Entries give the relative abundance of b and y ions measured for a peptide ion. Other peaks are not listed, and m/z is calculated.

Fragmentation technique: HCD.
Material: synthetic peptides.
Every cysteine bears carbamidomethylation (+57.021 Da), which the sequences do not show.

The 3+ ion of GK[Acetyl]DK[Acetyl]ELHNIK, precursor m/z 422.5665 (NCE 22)
147.113[40] = y1
228.134[14] = b2
256.153[18] = y4^2
260.197[5] = y2
312.695[63] = y5^2
321.658[12] = b5^2
343.161[20] = b3
374.240[22] = y3
446.730[20] = b7^2
462.269[39] = y7^2
503.751[100] = b8^2
511.299[58] = y4
513.267[26] = b4
519.783[76] = y8^2
560.293[43] = b9^2
624.383[17] = y5
642.309[62] = b5
753.425[4] = y6
755.393[8] = b6
892.452[3] = b7
1006.495[3] = b8

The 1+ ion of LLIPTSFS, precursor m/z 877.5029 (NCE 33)
227.175[29] = b2
253.118[8] = y2
340.150[9] = y3
340.259[3] = b3
441.198[7] = y4
538.251[100] = y5
625.392[1] = b6
651.335[9] = y6

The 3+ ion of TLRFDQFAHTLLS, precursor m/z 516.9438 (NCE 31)
106.050[42] = y1
110.071[9] = imm. H
215.139[3] = b2
219.134[7] = y2
317.171[1] = b5^2
371.240[2] = b3
381.201[3] = b6^2
558.783[42] = b9^2
609.307[100] = b10^2
633.336[13] = b5
641.362[3] = y6
665.849[80] = b11^2
667.846[2] = y11^2
722.391[14] = b12^2
761.394[7] = b6
908.462[2] = b7
979.500[12] = b8
1116.558[2] = b9

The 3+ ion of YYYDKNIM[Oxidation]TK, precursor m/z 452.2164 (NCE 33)
147.113[50] = y1
248.160[53] = y2
327.134[33] = b2
375.713[47] = y6^2
395.196[70] = y3
433.226[50] = y7^2
508.280[53] = y4
514.758[100] = y8^2
596.289[47] = y9^2
622.323[83] = y5
750.418[47] = y6
865.445[63] = y7
1028.508[10] = y8

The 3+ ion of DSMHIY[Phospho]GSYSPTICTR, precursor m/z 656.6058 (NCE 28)
175.119[2] = y1
276.167[2] = y2
374.195[68] = y6^2
417.711[12] = y7^2
436.197[19] = y3
471.166[9] = b4
486.170[2] = b8^2
549.281[24] = y4
584.250[10] = b5
611.218[13] = b10^2
650.329[36] = y5
710.268[2] = b12^2
747.382[100] = y6
827.279[9] = b6
834.414[18] = y7
884.301[11] = b7
971.333[28] = b8
1134.396[11] = b9
1221.428[8] = b10

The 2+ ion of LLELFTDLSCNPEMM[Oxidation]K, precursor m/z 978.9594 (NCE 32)
147.113[6] = y1
227.175[84] = b2
294.148[21] = y2
356.218[100] = b3
425.189[18] = y3
469.302[20] = b4
554.231[2] = y4
616.370[4] = b5
651.284[57] = y5
717.418[2] = b6
765.327[14] = y6
832.445[6] = b7
925.358[16] = y7
945.529[2] = b8
1012.390[32] = y8
1125.474[15] = y9
1240.501[18] = y10
1341.548[27] = y11
1488.617[19] = y12
1601.701[7] = y13
1730.743[2] = y14

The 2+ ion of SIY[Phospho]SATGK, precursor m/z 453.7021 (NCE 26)
147.113[9] = y1
201.123[47] = b2
204.134[6] = y2
305.182[5] = y3
376.219[3] = y4
410.186[16] = y7^2
444.153[5] = b3
463.251[11] = y5
531.185[2] = b4
706.281[100] = y6
819.365[2] = y7

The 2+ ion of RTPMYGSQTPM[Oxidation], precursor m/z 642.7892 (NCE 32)
166.053[11] = y1
258.156[4] = b2
263.106[100] = y2
364.154[7] = y3
486.249[6] = b4
511.740[1] = b9^2
649.313[7] = b5
706.334[5] = b6
793.366[6] = b7
921.425[11] = b8
1022.472[36] = b9

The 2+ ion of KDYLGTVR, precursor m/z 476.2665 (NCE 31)
175.119[12] = y1
244.129[11] = b2
274.187[2] = y2
375.235[3] = y3
407.193[5] = b3
432.257[45] = y4
520.277[2] = b4
545.341[33] = y5
708.404[72] = y6
823.431[100] = y7

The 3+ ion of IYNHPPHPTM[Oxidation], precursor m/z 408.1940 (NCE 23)
166.053[12] = y1
264.632[2] = b4^2
267.101[2] = y2
277.155[3] = b2
348.163[8] = y6^2
364.154[13] = y3
391.198[1] = b3
416.692[7] = y7^2
430.214[5] = b7^2
473.714[22] = y8^2
528.257[2] = b4
529.264[5] = b9^2
555.245[100] = y9^2
598.265[2] = y5
695.318[18] = y6
832.377[1] = y7
859.421[1] = b7

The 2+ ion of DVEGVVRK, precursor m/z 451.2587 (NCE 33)
147.113[6] = y1
215.103[28] = b2
279.690[3] = y5^2
303.214[6] = y2
344.145[2] = b3
344.211[6] = y6^2
393.745[3] = y7^2
401.167[3] = b4
402.282[13] = y3
501.351[8] = y4
558.372[67] = y5
687.415[100] = y6

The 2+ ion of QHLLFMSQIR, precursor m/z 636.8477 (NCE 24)
175.119[21] = y1
266.125[33] = b2
288.203[5] = y2
379.209[31] = b3
391.205[51] = y6^2
416.262[4] = y3
493.250[4] = b8^2
503.294[28] = y4
572.818[27] = y9^2
634.334[58] = y5
770.402[13] = b6
781.403[100] = y6
894.487[87] = y7
1007.571[94] = y8

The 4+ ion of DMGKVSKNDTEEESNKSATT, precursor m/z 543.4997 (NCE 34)
120.066[100] = y1
221.113[12] = y2
247.075[17] = b2
304.096[4] = b3
354.680[1] = y7^2
430.718[3] = b8^2
432.191[7] = b4
488.232[13] = b9^2
507.277[7] = y5
531.260[16] = b5
538.756[6] = b10^2
598.272[3] = b16^3
603.277[12] = b11^2
618.292[10] = b6
627.283[6] = b17^3
650.962[8] = b18^3
667.798[13] = b12^2
684.644[3] = b19^3
708.352[10] = y7
732.320[9] = b13^2
746.387[3] = b7
775.836[5] = b14^2
832.857[9] = b15^2
837.395[2] = y8
896.905[2] = b16^2
940.421[2] = b17^2
975.456[2] = b9
1205.547[1] = b11